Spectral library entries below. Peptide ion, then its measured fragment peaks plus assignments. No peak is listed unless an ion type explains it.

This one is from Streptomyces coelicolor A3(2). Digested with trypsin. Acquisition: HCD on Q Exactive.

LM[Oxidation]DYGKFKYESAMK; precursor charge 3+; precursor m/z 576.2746
102.055; 4 "imm. E" / 104.052; 12 "imm. M" / 120.080; 22 "imm. F" / 129.101; 100 "y_1-H2O" / 130.085; 30 "y_1-NH3" / 136.075; 45 "imm. Y" / 147.112; 29 "y_1" / 197.127; 13 "b_2-CH4SO" /
261.124; 4 "b_2" / 278.151; 12 "y_2" / 312.154; 8 "b_3-CH4SO" / 349.186; 9 "y_3" / 426.130; 3 "int(M[Oxidation]DY)" / 436.220; 9 "y_4" / 565.261; 4 "y_5" / 676.330; 12 "y_11²⁺" /
725.328; 3 "b_12²⁺" / 728.324; 15 "y_6" / 733.844; 5 "y_12²⁺" / 775.361; 3 "y_13-CH4SO²⁺" / 807.377; 4 "y_13²⁺" / 856.421; 9 "y_7" / 1003.480; 13 "y_8"
Match confidence: confident

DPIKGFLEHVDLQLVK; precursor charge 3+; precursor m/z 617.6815
101.071; 7 "imm. Q" / 110.071; 100 "imm. H" / 120.080; 28 "imm. F" / 129.101; 89 "y_1-H2O" / 130.085; 47 "y_1-NH3" / 147.112; 46 "y_1" / 177.101; 6 "int(GF-CO)" / 185.090; 33 "a_2" /
205.095; 5 "int(GF)" / 209.139; 12 "int(HV-CO)" / 213.085; 43 "b_2" / 237.133; 7 "int(HV)" / 242.148; 18 "int(LQ)" / 246.179; 20 "y_2" / 249.096; 6 "int(EH-H2O)" / 267.107; 6 "int(EH)" /
308.158; 14 "b_3-H2O" / 326.168; 13 "b_3" / 357.174; 19 "int(DLQ)" / 359.263; 7 "y_3" / 456.241; 6 "int(VDLQ)" / 476.279; 7 "y_8²⁺" / 519.271; 7 "b_9²⁺" / 568.803; 7 "b_10²⁺" /
600.406; 12 "y_5" / 626.318; 8 "b_11²⁺" / 682.857; 7 "b_12²⁺" / 690.384; 5 "y_12-H2O²⁺" / 699.389; 16 "y_12²⁺" / 715.427; 23 "y_6" / 746.887; 6 "b_13²⁺" / 763.434; 18 "y_13²⁺" /
814.494; 20 "y_7" / 900.476; 8 "b_8" / 951.551; 6 "y_8" / 1080.592; 5 "y_9"
Match confidence: confident

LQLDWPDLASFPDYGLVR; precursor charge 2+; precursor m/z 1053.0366
101.071; 6 "imm. Q" / 120.080; 4 "imm. F" / 159.090; 45 "imm. W" / 175.118; 19 "y_1" / 185.091; 5 "int(PD-CO)" / 201.122; 15 "int(LD-CO)" / 213.085; 25 "int(PD)" / 214.153; 10 "a_2" /
225.122; 27 "b_2-NH3" / 229.116; 17 "int(LD)" / 242.148; 100 "b_2" / 274.116; 9 "int(DW-CO)" / 300.151; 16 "int(DLA)" / 302.111; 22 "int(DW)" / 326.169; 15 "int(PDL)" / 355.233; 11 "b_3" /
357.174; 21 "int(QLD)" / 415.195; 21 "int(LDW)" / 444.289; 10 "y_4" / 453.232; 6 "b_4-NH3" / 470.257; 24 "b_4" / 543.250; 8 "int(QLDW)" / 546.255; 4 "int(PDYGL)" / 607.351; 69 "y_5" /
628.341; 15 "a_5" / 638.327; 5 "b_5-H2O" / 656.335; 9 "b_5" / 722.377; 4 "y_6" / 818.407; 5 "y_14²⁺" / 819.428; 46 "y_7" / 966.496; 20 "y_8" / 1124.565; 31 "y_10" /
1237.645; 20 "y_11" / 1352.676; 8 "y_12" / 1449.728; 81 "y_13" / 1635.792; 5 "y_14"
Match confidence: confident